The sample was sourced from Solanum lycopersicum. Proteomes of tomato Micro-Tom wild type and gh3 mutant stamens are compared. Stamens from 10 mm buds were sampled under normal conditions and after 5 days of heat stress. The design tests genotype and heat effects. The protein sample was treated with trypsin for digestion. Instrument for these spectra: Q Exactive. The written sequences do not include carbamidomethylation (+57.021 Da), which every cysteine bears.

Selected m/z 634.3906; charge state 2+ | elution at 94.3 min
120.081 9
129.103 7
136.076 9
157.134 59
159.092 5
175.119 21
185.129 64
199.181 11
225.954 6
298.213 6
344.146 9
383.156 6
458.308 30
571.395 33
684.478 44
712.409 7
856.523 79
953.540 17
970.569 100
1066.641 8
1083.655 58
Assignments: a2 at 157.134 | y1 at 175.119 | b2 at 185.129 | b3 at 298.213 | y4 at 458.308 | y5 at 571.395 | y6 at 684.478 | y8 at 856.523 | y9-NH3 at 953.540 | y9 at 970.569 | y10 at 1083.655
Proposed peptide: ALLNGDIIGLIR
How sure: 99%
Molecular formula: C57H102N16O16
Monoisotopic mass: 1266.7660 Da
Cleavages seen: 7 of 11
From protein: Aldehyde dehydrogenase (ALD3H1, A0A3Q7HQE3)
Position in protein: 458-469
Measured neutral mass: 1266.767 Da
Residues whose order the peaks leave open: A1-L2, G5-D6, G9-I11